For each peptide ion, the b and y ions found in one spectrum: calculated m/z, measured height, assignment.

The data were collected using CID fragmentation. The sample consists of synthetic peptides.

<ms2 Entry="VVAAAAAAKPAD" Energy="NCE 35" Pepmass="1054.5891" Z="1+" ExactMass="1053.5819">
<mz>302.135 341.218 412.255 430.230 483.293 501.267 554.330 572.304 625.367 643.341 714.378 753.462 785.415 850.515 856.452 921.552 955.521</mz>
<ab>1 3 12 10 39 6 85 4 100 5 3 14 3 6 4 13 1</ab>
<annotation>"y3" "b4" "b5" "y4" "b6" "y5" "b7" "y6" "b8" "y7" "y8" "b9" "y9" "b10" "y10" "b11" "y11"</annotation>
</ms2>

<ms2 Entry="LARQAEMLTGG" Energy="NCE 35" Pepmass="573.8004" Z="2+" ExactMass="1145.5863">
<mz>185.128 234.108 335.188 341.230 347.193 400.708 457.250 469.288 478.233 481.740 507.774 517.258 536.284 540.325 607.276 669.368 678.313 800.408 806.371 913.492 962.472 1014.540 1033.510 1071.562</mz>
<ab>1 15 1 3 6 1 15 4 9 1 100 1 16 5 3 13 1 17 1 45 1 2 1 1</ab>
<annotation>"b2" "y3" "b6^2" "b3" "y4" "b7^2" "b8^2" "b4" "y5" "y9^2" "b9^2" "y10^2" "b10^2" "b5" "y6" "b6" "y7" "b7" "y8" "b8" "y9" "b9" "y10" "b10"</annotation>
</ms2>

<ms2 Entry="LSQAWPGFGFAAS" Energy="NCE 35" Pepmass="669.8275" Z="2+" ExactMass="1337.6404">
<mz>201.123 248.124 329.182 395.193 400.219 452.214 586.298 599.282 656.304 683.351 740.373 753.357 887.441 939.436 944.462 1010.473 1091.531 1138.532 1162.568 1225.564 1233.605</mz>
<ab>1 1 1 1 3 2 60 1 1 1 1 100 5 6 1 1 1 1 2 1 1</ab>
<annotation>"b2" "y3" "b3" "y4" "b4" "y5" "b5" "y6" "y7" "b6" "b7" "y8" "b8" "y9" "b9" "y10" "b10" "y11" "b11" "y12" "b12"</annotation>
</ms2>

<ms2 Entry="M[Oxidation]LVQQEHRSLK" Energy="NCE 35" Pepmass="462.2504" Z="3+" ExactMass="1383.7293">
<mz>147.113 252.169 261.127 320.698 347.229 360.195 385.219 503.330 513.278 519.761 562.812 563.277 616.312 619.354 619.819 640.389 745.355 769.432 882.414 897.490</mz>
<ab>1 1 14 10 1 15 2 1 34 1 100 85 1 33 33 4 1 1 1 1</ab>
<annotation>"y1" "y4^2" "b2" "y5^2" "y3" "b3" "y6^2" "y4" "y8^2" "b8^2" "y9^2" "b9^2" "b5" "y10^2" "b10^2" "y5" "b6" "y6" "b7" "y7"</annotation>
</ms2>

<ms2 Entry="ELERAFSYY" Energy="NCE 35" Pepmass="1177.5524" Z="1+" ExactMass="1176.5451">
<mz>345.145 372.177 432.177 528.278 579.245 599.315 650.282 746.383 806.383 833.415 935.426 996.479 1048.510</mz>
<ab>1 1 1 19 1 6 1 8 100 12 9 83 87</ab>
<annotation>"y2" "b3" "y3" "b4" "y4" "b5" "y5" "b6" "y6" "b7" "y7" "b8" "y8"</annotation>
</ms2>

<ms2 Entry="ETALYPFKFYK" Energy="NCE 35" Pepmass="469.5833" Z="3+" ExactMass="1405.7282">
<mz>147.113 229.126 231.098 293.173 302.135 310.176 366.708 415.219 415.234 496.766 549.287 553.308 578.282 585.340 588.826 639.350 675.335 732.408 822.403 829.461 950.498 992.524</mz>
<ab>1 1 1 1 1 1 1 14 14 100 1 4 1 1 8 1 1 1 1 1 1 1</ab>
<annotation>"y1" "y3^2" "b2" "y4^2" "b3" "y2" "y5^2" "b4" "y6^2" "y7^2" "b9^2" "y8^2" "b5" "y4" "y9^2" "y10^2" "b6" "y5" "b7" "y6" "b8" "y7"</annotation>
</ms2>

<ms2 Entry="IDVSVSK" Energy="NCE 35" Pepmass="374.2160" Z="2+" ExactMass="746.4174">
<mz>147.113 229.118 234.145 260.160 317.674 328.187 333.213 415.219 420.245 514.287 519.314 601.319 634.341</mz>
<ab>2 46 19 1 1 6 7 4 24 9 100 1 54</ab>
<annotation>"y1" "b2" "y2" "y5^2" "y6^2" "b3" "y3" "b4" "y4" "b5" "y5" "b6" "y6"</annotation>
</ms2>